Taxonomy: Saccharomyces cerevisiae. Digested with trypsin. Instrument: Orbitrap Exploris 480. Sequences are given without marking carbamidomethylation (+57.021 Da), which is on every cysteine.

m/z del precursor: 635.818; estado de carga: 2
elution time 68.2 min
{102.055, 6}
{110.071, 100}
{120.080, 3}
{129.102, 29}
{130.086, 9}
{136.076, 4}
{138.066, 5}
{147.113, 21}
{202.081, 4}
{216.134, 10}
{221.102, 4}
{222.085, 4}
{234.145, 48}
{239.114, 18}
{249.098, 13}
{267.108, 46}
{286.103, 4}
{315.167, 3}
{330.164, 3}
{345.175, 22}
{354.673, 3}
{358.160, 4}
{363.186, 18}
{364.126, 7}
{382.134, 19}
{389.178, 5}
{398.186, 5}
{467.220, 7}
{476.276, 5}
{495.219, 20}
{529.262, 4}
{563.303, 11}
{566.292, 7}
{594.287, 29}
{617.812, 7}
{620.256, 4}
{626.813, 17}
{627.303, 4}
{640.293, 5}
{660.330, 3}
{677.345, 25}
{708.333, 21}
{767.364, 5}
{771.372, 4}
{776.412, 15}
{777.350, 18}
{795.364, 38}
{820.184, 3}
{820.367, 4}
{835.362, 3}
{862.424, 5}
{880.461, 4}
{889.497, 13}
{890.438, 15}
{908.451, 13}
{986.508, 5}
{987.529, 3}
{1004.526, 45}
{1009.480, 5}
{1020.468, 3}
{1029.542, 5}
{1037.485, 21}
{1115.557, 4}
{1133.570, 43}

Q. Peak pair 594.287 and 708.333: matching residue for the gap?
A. Delta = 114.046; match: asparagine (N) (residue mass 114.043).

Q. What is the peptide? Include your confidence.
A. HEDLVNSIESK 99%

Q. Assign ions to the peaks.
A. [(110.071, "Imm-H"), (234.145, "y2+"), (267.108, "b2+"), (1004.526, "y9+"), (1133.570, "y10+"), (795.364, "b7+"), (594.287, "b5+"), (129.102, "y1-H2O+"), (677.345, "y6+"), (345.175, "y3-H2O+"), (1037.485, "b9+"), (708.333, "b6+"), (147.113, "y1+"), (495.219, "b4+"), (382.134, "b3+"), (239.114, "a2+"), (777.350, "b7-H2O+"), (363.186, "y3+"), (626.813, "parent-H2O++"), (776.412, "y7+"), (890.438, "b8-H2O+"), (249.098, "b2-H2O+"), (889.497, "y8+"), (908.451, "b8+"), (563.303, "y5+"), (216.134, "y2-H2O+"), (130.086, "y1-NH3+"), (566.292, "a5+"), (364.126, "b3-H2O+"), (102.055, "Imm-E"), (986.508, "y9-H2O+"), (398.186, "b7++"), (389.178, "b7-H2O++"), (476.276, "y4+"), (767.364, "a7+"), (627.303, "parent-NH3++"), (202.081, "internal NS"), (358.160, "internal EDL"), (1115.557, "y10-H2O+"), (354.673, "b6++"), (1020.468, "b9-NH3+"), (330.164, "internal SIE"), (315.167, "internal NSI")]

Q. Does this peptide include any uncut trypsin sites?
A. No, none.

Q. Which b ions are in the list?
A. b2, b3, b4, b5, b6, b7, b8 and b9.